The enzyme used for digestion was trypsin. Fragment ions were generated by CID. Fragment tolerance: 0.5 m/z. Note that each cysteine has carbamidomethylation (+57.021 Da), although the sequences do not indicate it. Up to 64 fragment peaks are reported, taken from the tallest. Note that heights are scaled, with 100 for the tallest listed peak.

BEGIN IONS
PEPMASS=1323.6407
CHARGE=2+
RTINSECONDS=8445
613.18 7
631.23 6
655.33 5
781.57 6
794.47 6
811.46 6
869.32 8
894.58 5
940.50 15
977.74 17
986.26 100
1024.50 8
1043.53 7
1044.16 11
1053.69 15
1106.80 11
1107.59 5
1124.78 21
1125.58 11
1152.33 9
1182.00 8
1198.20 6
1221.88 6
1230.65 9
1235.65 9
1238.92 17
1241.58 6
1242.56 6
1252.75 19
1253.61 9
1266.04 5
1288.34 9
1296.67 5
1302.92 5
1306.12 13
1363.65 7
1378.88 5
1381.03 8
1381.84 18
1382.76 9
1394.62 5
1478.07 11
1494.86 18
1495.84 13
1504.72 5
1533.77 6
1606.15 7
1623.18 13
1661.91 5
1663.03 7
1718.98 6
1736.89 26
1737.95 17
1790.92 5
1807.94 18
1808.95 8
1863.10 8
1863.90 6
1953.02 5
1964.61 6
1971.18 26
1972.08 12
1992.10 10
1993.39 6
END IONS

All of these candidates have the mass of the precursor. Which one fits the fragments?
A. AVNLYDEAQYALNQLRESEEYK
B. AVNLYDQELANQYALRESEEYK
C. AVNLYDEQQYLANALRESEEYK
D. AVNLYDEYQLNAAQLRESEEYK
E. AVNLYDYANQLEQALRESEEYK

Selected: E, AVNLYDYANQLEQALRESEEYK.

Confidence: 0.99
Fragment assignments: 655.33 is y5 | 811.46 is a7 | 869.32 is y14 2+ | 940.50 is y7 | 986.26 is y16 2+ | 1024.50 is b9 | 1043.53 is y17 2+ | 1053.69 is y8 | 1106.80 is y9-H2O | 1124.78 is y9 | 1125.58 is y9 13C | 1182.00 is y19 2+ | 1235.65 is y10-NH3 | 1238.92 is y20 2+ | 1252.75 is y10 | 1253.61 is y10 13C | 1288.34 is y21 2+ | 1363.65 is y11-H2O | 1381.84 is y11 | 1382.76 is y11 13C | 1394.62 is b12 | 1494.86 is y12 | 1495.84 is y12 13C | 1504.72 is b13-H2O | 1718.98 is y14-H2O | 1736.89 is y14 | 1737.95 is y14 13C | 1790.92 is y15-NH3 | 1807.94 is y15 | 1808.95 is y15 13C | 1863.10 is b16 | 1863.90 is b16 13C | 1953.02 is y16-H2O | 1971.18 is y16 | 1972.08 is y16 13C | 1992.10 is b17